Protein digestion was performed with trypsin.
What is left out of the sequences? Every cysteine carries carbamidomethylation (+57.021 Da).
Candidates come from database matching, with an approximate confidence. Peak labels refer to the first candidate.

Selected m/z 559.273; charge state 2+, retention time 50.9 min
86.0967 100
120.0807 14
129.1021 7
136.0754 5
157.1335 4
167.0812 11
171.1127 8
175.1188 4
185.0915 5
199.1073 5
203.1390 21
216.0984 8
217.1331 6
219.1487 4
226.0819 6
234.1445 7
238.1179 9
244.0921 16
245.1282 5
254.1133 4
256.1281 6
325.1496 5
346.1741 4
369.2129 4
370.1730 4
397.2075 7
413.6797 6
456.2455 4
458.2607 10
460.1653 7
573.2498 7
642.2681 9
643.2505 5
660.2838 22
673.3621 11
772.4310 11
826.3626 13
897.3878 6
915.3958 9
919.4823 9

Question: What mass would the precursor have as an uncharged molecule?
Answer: Evaluating 2 × (m/z − 1.00728) gives 1116.531 Da.

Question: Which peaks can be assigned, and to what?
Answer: 203.1390 is y2 +LA, 458.2607 is y5 +PSA, 244.0921 is b2 +NE, 460.1653 is b4 +TD, 573.2498 is b5 +L, 660.2838 is b6 +S, 915.3958 is b9 +PSA, 226.0819 is b2-H2O, 642.2681 is b6-H2O, 643.2505 is b6-NH3, 826.3626 is b8-H2O, 897.3878 is b9-H2O, 216.0984 is a2, 167.0812 is internal SP-H2O, 185.0915 is internal SP, 238.1179 is internal PSA-H2O, 256.1281 is internal PSA, 369.2129 is internal PSAL, 86.0967 is Imm-L/I

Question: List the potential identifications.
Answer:
1. NETDLSPSALA (prob. 99%)